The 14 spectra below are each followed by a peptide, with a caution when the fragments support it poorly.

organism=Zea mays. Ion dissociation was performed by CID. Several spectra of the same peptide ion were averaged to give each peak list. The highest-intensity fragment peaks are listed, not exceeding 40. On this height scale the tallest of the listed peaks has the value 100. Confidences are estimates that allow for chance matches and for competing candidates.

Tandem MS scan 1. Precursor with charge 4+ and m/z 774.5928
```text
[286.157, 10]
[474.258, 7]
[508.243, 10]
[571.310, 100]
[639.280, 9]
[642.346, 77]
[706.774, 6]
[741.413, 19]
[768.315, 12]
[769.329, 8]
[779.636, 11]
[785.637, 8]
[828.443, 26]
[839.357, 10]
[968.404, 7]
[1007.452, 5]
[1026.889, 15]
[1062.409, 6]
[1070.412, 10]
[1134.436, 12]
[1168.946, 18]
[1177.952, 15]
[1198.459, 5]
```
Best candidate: AADHIMEAEDDVDAEHSSESQSVAPAEVR, probability 99%
Residues whose order the peaks leave open: A1-I5, V12-D13, A14-E19, A26-R29
Labelled peaks: y5^2 = 286.157, y4 = 474.258, b5 = 508.243, y5 = 571.310, b6 = 639.280, y6 = 642.346, b13^2 = 706.774, y7 = 741.413, b7 = 768.315, b7 13C = 769.329, b22^3 = 785.637, y8 = 828.443, b8 = 839.357, b9 = 968.404, b19^2 = 1026.889, b20^2 = 1070.412, b21^2 = 1134.436, b22-H2O^2 = 1168.946, b22^2 = 1177.952, b11 = 1198.459

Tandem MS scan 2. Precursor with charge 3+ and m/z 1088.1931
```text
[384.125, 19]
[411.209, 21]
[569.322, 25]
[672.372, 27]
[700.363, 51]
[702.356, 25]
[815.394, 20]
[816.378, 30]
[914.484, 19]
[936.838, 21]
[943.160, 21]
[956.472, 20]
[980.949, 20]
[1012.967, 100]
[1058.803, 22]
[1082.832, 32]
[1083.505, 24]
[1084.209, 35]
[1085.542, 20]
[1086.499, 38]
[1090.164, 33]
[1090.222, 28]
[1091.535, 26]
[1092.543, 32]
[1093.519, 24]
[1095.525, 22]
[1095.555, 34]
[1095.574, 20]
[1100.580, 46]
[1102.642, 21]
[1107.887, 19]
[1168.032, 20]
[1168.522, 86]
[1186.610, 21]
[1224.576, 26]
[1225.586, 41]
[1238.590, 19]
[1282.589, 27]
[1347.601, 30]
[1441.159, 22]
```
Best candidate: DVGILAMDIYFPPSC[+57.0215]VLQEELETHDGVSK, probability 60%
Labelled peaks: b6 = 569.322, a7 = 672.372, b7 = 700.363, b8 = 815.394, y18^2 = 1012.967, y19^2 = 1086.499, b10 = 1091.535, b10 13C = 1092.543, y20^2 = 1168.032, y21^2 = 1224.576, b11 = 1238.590, y23^2 = 1347.601

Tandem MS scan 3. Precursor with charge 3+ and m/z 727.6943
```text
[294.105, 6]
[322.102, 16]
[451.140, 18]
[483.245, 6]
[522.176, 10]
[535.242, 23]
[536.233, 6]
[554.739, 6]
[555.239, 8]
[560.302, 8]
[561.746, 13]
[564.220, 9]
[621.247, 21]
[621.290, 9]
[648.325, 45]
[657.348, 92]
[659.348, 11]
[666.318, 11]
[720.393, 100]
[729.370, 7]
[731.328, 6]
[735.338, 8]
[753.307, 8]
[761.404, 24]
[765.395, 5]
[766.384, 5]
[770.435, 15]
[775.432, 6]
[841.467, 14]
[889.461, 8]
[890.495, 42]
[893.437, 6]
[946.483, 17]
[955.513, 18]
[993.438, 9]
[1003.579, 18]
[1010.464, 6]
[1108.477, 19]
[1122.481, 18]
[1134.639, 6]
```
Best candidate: DAWAHGNLQELGQLISESGR, probability 90%
Residues whose order the peaks leave open: D1-Q9, S16-R20
Labelled peaks: y5 = 535.242, b10^2 = 561.746, y6 = 648.325, y7 = 761.404, y8 = 889.461, y9 = 946.483, b9 = 993.438, b10 = 1122.481

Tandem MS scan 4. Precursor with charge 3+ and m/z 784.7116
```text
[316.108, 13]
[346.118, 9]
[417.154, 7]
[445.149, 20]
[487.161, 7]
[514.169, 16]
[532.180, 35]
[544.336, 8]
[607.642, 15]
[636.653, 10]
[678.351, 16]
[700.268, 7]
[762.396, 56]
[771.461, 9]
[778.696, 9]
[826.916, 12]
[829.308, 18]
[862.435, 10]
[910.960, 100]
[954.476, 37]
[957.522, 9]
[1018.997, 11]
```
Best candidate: ADEESPAEPAPTAEGEGAVATKPK, probability 90%
Residues whose order the peaks leave open: A1-E3, P9-A10, P11-E14, G15-E16, G17-V19, A20-K24
Labelled peaks: b3 = 316.108, internal EES = 346.118, a4 = 417.154, b4 = 445.149, b5-H2O = 514.169, b5 = 532.180, y5 = 544.336, y14^2 = 678.351, b7 = 700.268, y16^2 = 762.396, y8 = 771.461, parent-H2O^3 = 778.696, y17^2 = 826.916, b8 = 829.308, y18^2 = 862.435, y19^2 = 910.960, y20^2 = 954.476, y10 = 957.522, y21^2 = 1018.997

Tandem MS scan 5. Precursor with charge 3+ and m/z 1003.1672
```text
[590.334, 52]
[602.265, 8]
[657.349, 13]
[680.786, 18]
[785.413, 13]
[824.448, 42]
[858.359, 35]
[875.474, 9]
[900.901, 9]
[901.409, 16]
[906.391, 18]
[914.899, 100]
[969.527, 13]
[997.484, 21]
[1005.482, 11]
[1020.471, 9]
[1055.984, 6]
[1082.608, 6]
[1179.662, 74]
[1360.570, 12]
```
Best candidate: AVYHMPTTENDTPSGNIPLALQSLFYK, probability 90%
Residues whose order the peaks leave open: A1-M5, P6-T8, E9-T12, P13-N16, A20-L21, S23-K27
Labelled peaks: y10^2 = 590.334, b5 = 602.265, y5 = 657.349, b12^2 = 680.786, y6 = 785.413, y15^2 = 824.448, b16^2 = 858.359, b8 = 901.409, b17-NH3^2 = 906.391, b17^2 = 914.899, y8 = 969.527, parent-NH3^3 = 997.484, y9 = 1082.608, y10 = 1179.662, b12 = 1360.570

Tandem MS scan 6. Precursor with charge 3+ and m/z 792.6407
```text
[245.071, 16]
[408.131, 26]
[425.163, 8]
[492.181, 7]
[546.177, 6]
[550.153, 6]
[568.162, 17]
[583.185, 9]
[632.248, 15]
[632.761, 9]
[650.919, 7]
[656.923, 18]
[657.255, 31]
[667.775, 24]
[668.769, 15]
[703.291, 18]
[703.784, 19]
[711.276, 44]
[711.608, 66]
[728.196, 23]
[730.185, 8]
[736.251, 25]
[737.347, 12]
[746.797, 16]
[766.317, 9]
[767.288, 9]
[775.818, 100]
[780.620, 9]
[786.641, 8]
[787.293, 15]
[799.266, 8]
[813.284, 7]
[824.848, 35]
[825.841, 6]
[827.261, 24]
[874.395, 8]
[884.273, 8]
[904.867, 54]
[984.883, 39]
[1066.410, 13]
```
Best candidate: DEYC[+57.0215]C[+57.0215]VGSAAN[+0.9840]NC[+57.0215]HPTNYSR, probability 50%; else DEYC[+57.0215]C[+57.0215]VGSAANN[+0.9840]C[+57.0215]HPTNYSR, probability 50%
Labelled peaks for the leading candidate: b2 = 245.071, b3 = 408.131, b4-H2O = 550.153, b4 = 568.162, internal YC[+57.0215]C[+57.0215]V = 583.185, y10^2 = 632.248, y17^3 = 656.923, y17^3 13C = 657.255, y11^2 = 667.775, y12^2 = 703.291, y12^2 13C = 703.784, y18^3 = 711.276, y18^3 13C = 711.608, b5 = 728.196, y6 = 737.347, y13^2 = 746.797, y14-H2O^2 = 766.317, parent-H2O^3 = 786.641, a6 = 799.266, y15^2 = 824.848, b6 = 827.261, y7 = 874.395, b7 = 884.273, y16^2 = 904.867, y17^2 = 984.883, y18^2 = 1066.410

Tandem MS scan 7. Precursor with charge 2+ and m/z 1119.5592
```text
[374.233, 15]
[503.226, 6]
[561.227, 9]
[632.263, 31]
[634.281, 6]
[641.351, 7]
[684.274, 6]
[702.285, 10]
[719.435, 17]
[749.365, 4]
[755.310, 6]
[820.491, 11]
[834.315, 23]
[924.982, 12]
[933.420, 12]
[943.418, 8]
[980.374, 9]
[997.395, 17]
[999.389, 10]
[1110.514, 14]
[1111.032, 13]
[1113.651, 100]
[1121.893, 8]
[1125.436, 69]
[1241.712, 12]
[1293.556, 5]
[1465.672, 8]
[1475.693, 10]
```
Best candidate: AC[+57.0215]ASLESDYQPPVTFVVVQK, probability 90%
Residues whose order the peaks leave open: A1-S4, S7-D8, P11-V13, F15-V17, V18-K20
Labelled peaks: y3 = 374.233, b5 = 503.226, b6 = 632.263, internal PPVTFV = 641.351, y6 = 719.435, y7 = 820.491, b8 = 834.315, y16^2 = 924.982, b9 = 997.395, parent-NH3^2 = 1111.032, y10 = 1113.651, b10 = 1125.436, y11 = 1241.712

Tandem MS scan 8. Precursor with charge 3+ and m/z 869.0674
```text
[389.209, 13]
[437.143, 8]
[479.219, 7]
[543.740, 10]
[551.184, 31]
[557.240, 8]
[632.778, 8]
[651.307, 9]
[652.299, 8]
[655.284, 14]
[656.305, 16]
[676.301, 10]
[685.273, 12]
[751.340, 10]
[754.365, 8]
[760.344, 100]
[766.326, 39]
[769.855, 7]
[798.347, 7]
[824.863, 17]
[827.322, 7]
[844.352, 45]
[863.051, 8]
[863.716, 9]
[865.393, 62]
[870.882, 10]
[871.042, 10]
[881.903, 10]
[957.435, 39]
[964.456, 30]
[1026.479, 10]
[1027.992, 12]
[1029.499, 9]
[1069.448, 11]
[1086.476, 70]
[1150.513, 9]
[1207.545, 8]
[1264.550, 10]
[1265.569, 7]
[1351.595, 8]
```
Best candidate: C[+57.0215]FENPPVLEPASGGGEVVDDFGGQK, probability 99%
Residues whose order the peaks leave open: C1-E3, P5-V7, P10-A11, G15-E16, D20-F21, G22-K25
Labelled peaks: y4 = 389.209, b3 = 437.143, b4 = 551.184, y13^2 = 632.778, y6 = 651.307, y6 13C = 652.299, y14^2 = 676.301, y16-H2O^2 = 751.340, y16^2 = 760.344, y7 = 766.326, y17^2 = 824.863, b7-NH3 = 827.322, b7 = 844.352, parent-H2O^3 = 863.051, y8 = 865.393, b8 = 957.435, y9 = 964.456, y21^2 = 1027.992, b9-NH3 = 1069.448, b9 = 1086.476, y11 = 1150.513, y12 = 1207.545, y13 = 1264.550, y13 13C = 1265.569, y14 = 1351.595

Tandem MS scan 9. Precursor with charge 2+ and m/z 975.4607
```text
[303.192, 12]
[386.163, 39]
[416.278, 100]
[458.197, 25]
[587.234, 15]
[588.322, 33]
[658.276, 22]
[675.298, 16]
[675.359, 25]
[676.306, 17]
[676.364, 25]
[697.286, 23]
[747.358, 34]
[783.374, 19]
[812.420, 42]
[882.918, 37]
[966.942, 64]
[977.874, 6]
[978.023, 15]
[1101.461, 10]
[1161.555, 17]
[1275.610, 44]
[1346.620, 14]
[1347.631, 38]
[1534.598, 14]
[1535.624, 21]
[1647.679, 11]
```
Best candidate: ANAEAFAGGWYHSGDLGVK, probability 99%
Residues whose order the peaks leave open: A1-N2, A3-E4, W10-Y11, G14-D15, G17-K19
Labelled peaks: y3 = 303.192, b4 = 386.163, y4 = 416.278, b6-NH3 = 587.234, y6 = 588.322, b7-NH3 = 658.276, b7 = 675.298, y7 = 675.359, y14^2 = 747.358, y8 = 812.420, y17^2 = 882.918, parent-NH3^2 = 966.942, y10 = 1161.555, y12 = 1275.610, y13 = 1346.620, b15 = 1534.598, b15 13C = 1535.624, b16 = 1647.679

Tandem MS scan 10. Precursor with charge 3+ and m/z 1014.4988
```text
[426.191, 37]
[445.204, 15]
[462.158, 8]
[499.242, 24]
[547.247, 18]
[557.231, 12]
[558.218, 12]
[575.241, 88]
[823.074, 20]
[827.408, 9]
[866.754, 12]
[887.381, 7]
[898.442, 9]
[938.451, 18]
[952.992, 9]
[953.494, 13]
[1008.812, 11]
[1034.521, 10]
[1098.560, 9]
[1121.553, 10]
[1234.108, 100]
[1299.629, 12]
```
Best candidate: DISQMPQSSYGIEGLSHITVAGALNHGMK, probability 90%
Residues whose order the peaks leave open: D1-I2, S3-Q4, P6-Q7, G11-I18, T19-V20, G22-K29
Labelled peaks: b4-H2O = 426.191, a5 = 547.247, b5-H2O = 557.231, b5-NH3 = 558.218, b5 = 575.241, y8 = 827.408, b8 = 887.381, y9 = 898.442, y27^3 = 938.451, y19^2 = 952.992, y19^2 13C = 953.494, parent-NH3^3 = 1008.812, y20^2 = 1034.521, y11 = 1098.560, y22^2 = 1121.553, y24^2 = 1234.108, y25^2 = 1299.629

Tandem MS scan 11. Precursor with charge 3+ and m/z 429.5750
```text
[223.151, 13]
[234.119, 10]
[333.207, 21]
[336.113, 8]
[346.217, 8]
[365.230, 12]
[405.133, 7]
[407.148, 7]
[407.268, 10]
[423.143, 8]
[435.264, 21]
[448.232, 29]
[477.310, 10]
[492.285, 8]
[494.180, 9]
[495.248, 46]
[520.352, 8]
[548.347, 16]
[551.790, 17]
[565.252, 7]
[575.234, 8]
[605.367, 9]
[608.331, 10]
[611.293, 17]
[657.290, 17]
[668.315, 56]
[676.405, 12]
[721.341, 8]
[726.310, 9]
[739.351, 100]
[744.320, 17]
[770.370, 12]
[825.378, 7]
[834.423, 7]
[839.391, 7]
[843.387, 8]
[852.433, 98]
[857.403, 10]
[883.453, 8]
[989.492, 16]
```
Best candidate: ALLHLAGYDSVK, probability 99%
Residues whose order the peaks leave open: S10-K12
Labelled peaks: y3 = 333.207, internal GYD = 336.113, internal AGYD = 407.148, a4 = 407.268, internal GYDS = 423.143, b4 = 435.264, y4 = 448.232, internal LLHL = 477.310, y9^2 = 495.248, a5 = 520.352, b5 = 548.347, y10^2 = 551.790, y11^2 = 608.331, y5 = 611.293, y6 = 668.315, b7 = 676.405, y7-H2O = 721.341, y7 = 739.351, y8-H2O = 834.423, y8 = 852.433, y9 = 989.492

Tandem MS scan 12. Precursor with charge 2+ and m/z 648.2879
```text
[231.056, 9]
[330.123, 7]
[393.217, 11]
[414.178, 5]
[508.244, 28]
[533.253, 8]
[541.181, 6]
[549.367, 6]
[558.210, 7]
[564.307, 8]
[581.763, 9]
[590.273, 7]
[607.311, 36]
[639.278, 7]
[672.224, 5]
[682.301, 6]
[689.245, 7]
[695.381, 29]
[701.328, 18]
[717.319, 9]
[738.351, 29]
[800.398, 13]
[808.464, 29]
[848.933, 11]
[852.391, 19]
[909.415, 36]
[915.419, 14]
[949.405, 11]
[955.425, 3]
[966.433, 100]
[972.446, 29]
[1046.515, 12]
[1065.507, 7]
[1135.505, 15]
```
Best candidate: DDVGGNMVDAFR, probability 99%
Residues whose order the peaks leave open: A10-R12
Labelled peaks: b2 = 231.056, b3 = 330.123, y3 = 393.217, y4 = 508.244, y10^2 = 533.253, b6-NH3 = 541.181, b6 = 558.210, y11-H2O^2 = 581.763, y5 = 607.311, parent-H2O^2 = 639.278, b7-NH3 = 672.224, b7 = 689.245, y6 = 738.351, y7 = 852.391, y8 = 909.415, y9-NH3 = 949.405, y9 = 966.433, y10 = 1065.507

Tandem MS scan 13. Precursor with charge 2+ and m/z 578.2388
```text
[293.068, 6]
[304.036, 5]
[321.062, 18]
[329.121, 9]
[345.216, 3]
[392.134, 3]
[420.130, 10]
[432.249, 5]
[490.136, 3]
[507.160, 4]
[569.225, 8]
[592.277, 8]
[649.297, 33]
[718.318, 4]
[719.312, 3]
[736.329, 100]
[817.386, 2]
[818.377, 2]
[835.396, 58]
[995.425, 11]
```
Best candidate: C[+57.0215]C[+57.0215]VSGC[+57.0215]SGIR, probability 99%
Residues whose order the peaks leave open: G8-R10
Labelled peaks: a2 = 293.068, b2 = 321.062, y3 = 345.216, a3 = 392.134, b3 = 420.130, y4 = 432.249, b4 = 507.160, parent-H2O^2 = 569.225, y5 = 592.277, y6 = 649.297, y7-H2O = 718.318, y7-H2O 13C = 719.312, y7 = 736.329, y8-H2O = 817.386, y8-H2O 13C = 818.377, y8 = 835.396, y9 = 995.425

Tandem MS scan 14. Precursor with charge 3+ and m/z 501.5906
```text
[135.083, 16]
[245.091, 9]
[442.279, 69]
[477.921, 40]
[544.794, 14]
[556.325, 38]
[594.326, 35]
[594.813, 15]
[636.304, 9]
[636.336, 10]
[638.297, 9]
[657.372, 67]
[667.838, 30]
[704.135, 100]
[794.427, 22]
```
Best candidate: APM[+15.9949]VFFHTNPLGR, probability 99%
Residues whose order the peaks leave open: P10-L11, G12-R13
Labelled peaks: y4 = 442.279, y12^3 = 477.921, y9^2 = 544.794, y5 = 556.325, y10^2 = 594.326, b11^2 = 636.304, internal PM[+15.9949]VFF = 638.297, y6 = 657.372, y11^2 = 667.838, y7 = 794.427